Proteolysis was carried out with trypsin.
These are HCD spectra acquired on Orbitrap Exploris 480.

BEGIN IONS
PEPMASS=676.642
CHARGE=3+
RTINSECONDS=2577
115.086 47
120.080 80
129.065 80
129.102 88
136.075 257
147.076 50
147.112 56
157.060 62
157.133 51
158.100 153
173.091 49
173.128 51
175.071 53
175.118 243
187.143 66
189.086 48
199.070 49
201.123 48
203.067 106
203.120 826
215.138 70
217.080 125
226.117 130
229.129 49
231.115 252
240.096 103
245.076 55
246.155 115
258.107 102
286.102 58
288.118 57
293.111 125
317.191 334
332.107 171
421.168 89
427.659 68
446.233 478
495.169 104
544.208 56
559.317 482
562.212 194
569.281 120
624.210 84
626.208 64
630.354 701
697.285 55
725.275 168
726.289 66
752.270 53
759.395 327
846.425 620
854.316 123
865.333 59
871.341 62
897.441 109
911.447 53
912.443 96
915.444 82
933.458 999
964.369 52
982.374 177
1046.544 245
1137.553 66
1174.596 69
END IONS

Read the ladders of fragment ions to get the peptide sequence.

The precursor at m/z 676.642 with charge 3+ has a neutral mass of 2026.904 Da.

y series, C-terminal residue first, counted from water plus a proton (19.018):
y1 175.118: +156.100 = R
y2 246.155: +71.037 = A
y3 317.191: +71.036 = A
y4 446.233: +129.042 = E
y5 559.317: +113.084 = L/I
y6 630.354: +71.037 = A
y7 759.395: +129.041 = E
y8 846.425: +87.030 = S
y9 933.458: +87.033 = S
y10 1046.544: +113.086 = L/I
y11 1174.596: +128.052 = Q
Subtract the last y ion from the whole peptide (MH+): 853.32 = an unresolved gap

For the b series, read from the N-terminus and start from a proton (1.007):
b2 231.115: +230.108 = a gap consistent with E + T, or M + V
b? 562.212: +331.097 = an unresolved gap
b? 725.275: +163.063 = Y
b? 854.316: +129.041 = E
b? 982.374: +128.058 = Q

Together the steps give <230.108><331.097>YEQLSSEALEAAR, with each open stretch written as its mass. L stands for leucine or isoleucine, which have the same mass.

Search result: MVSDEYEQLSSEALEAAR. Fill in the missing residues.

- MV: calculated 230.109, observed 230.108
- SDE: calculated 331.102, observed 331.097
Calculated mass 2026.915 Da; observed 2026.904 Da.

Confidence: secure, 99%
What each peak is: y9 (933.458), a2 (203.120), y6 (630.354), y8 (846.425), y5 (559.317), y4 (446.233), y3 (317.191), y7 (759.395), Y immonium (136.075), b2 (231.115), y10 (1046.544), y1 (175.118), b5 (562.212), b8 (982.374), int(SDE) (332.107), b6 (725.275), int(EY) (293.111), int(SE) (217.080), b7 (854.316), y2 (246.155), int(SD) (203.067), int(SDEY) (495.169), int(EQ-H2O) (240.096), int(EQ) (258.107), int(YEQ) (421.168), y9-H2O (915.444), y11 (1174.596), int(SS-H2O) (157.060), int(SEA) (288.118), b5-H2O (544.208), a6 (697.285), int(DE) (245.076), int(SS) (175.071), b8-H2O (964.369), int(LS-CO) (173.128), int(SS-CO) (147.076), int(SE-H2O) (199.070), y2-NH3 (229.129), int(SE-CO) (189.086), int(LS) (201.123)